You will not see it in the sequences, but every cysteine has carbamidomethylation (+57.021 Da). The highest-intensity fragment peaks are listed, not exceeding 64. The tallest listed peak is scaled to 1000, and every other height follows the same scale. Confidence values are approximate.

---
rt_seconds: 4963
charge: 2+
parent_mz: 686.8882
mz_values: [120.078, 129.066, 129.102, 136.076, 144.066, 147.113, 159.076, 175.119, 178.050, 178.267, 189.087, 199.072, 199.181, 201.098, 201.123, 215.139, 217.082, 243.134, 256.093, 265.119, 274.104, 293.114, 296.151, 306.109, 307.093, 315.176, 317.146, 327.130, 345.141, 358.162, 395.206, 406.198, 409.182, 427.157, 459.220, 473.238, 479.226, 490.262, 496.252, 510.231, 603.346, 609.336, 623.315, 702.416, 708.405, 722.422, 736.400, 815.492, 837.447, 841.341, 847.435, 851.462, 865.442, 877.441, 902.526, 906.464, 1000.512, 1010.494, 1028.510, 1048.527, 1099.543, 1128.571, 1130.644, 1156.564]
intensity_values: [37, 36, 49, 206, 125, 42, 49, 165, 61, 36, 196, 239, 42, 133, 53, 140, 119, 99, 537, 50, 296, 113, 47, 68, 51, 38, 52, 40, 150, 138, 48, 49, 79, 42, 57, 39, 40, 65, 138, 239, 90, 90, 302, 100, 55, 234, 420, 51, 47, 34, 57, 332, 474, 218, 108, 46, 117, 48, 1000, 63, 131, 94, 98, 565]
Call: LEDLSLVLNQTK
Probability: 0.90
Molecular formula: C60H105N15O21
Theoretical neutral mass: 1371.7609 Da
Precursor error: +0.7 ppm
Matched intensity: 11%
Bond coverage: 8 of 11
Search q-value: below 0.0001
Neutral mass: 1371.762 Da
Stretches of unproven order: L1-E2, N9-T11
Assignments:
- a2+, 215.139
- b3+, 358.162
- y8+, 902.526
- y6+, 702.416
- b2+, 243.134
- y10+, 1130.644
- y5+, 603.346
- y4+, 490.262
- y7+, 815.492
- y1-H2O+, 129.102
- y1+, 147.113
- y4-NH3+, 473.238

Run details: Sample details: organism: Cuerna striata; material: spermatostyles (pooled from several males); extract: SDS-PAGE gel slice, in-gel tryptic digest; fraction: gel slice 2. Peptides were produced with trypsin as the protease. MS instrument: Orbitrap Fusion Lumos.